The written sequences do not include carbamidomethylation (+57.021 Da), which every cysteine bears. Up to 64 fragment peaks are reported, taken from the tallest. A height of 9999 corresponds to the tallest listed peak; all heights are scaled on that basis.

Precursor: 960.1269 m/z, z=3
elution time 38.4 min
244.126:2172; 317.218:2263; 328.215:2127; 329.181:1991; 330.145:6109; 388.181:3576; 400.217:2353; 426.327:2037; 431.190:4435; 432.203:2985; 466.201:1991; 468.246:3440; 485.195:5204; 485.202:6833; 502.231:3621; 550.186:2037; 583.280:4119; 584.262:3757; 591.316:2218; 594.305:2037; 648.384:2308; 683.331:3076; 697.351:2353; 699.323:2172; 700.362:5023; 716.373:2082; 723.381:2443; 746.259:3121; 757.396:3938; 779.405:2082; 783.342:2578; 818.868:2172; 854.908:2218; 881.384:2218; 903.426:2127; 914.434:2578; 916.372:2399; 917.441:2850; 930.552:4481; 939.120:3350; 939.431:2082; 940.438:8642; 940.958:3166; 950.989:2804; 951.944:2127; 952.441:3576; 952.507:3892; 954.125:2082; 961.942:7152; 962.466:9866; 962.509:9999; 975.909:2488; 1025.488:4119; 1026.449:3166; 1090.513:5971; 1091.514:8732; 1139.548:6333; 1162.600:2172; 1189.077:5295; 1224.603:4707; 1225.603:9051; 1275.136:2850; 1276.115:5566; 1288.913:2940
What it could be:
  NSGATAVVEGIGDHGCEYMTGGTVVVLGK [0.90]
Mods: only the fixed ones
Formula: C121H196N34O43S2
Theoretical neutral mass: 2877.3637 Da
Precursor error: -1.7 ppm
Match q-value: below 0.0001
Measured neutral mass: 2877.359 Da
Stretches of unproven order: N1-A4, G10-I11, G12-G15, C16-M19, T20-V26, L27-K29
Ion assignments: 317.218: y3, 330.145: b4, 431.190: b5, 485.202: b6-17, 502.231: b6, 583.280: b7-18, 584.262: b7-17, 683.331: b15^2, 700.362: b8, 818.868: b17-18^2, 903.426: y17-17^2, 930.552: y10, 940.438: y18^2, 954.125: prec-18^3, 1025.488: y20^2, 1139.548: y22^2, 1189.077: y23^2, 1224.603: y24^2, 1275.136: y25^2

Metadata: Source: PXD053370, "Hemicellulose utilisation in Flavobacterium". Sample species: Flavobacterium sp. F52. Proteolysis: trypsin. The experiment used Orbitrap Fusion as its mass spectrometer.